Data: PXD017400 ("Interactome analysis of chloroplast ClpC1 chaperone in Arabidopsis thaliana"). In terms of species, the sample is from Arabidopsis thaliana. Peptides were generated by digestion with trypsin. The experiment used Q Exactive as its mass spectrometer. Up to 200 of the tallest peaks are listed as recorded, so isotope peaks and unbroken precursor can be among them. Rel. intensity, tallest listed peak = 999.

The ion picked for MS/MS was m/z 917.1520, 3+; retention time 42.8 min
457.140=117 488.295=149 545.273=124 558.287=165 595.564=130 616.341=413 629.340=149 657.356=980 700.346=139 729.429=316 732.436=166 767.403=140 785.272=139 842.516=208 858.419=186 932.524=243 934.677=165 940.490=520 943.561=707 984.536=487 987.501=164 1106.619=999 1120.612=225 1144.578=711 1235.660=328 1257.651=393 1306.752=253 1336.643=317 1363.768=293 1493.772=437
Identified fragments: b5 558.29, y5 616.34, b11^2 629.34, b6 657.36, y6 729.43, y7 842.52, b8 940.49, y8 943.56, y9 1106.62, b10 1144.58, y10 1235.66, b11 1257.65
Plausible peptides:
  K(cam)VSGEVPWFGIEQEYTLLQQNVK (outside chance)
  (cam)-KVSGEVPWFGIEQEYTLLQQNVK (outside chance)
  KVSGE(cam)VPWFGIEQEYTLLQQNVK (outside chance)
Too few site-determining ions to place the modification firmly.
Measured neutral mass: 2748.434 Da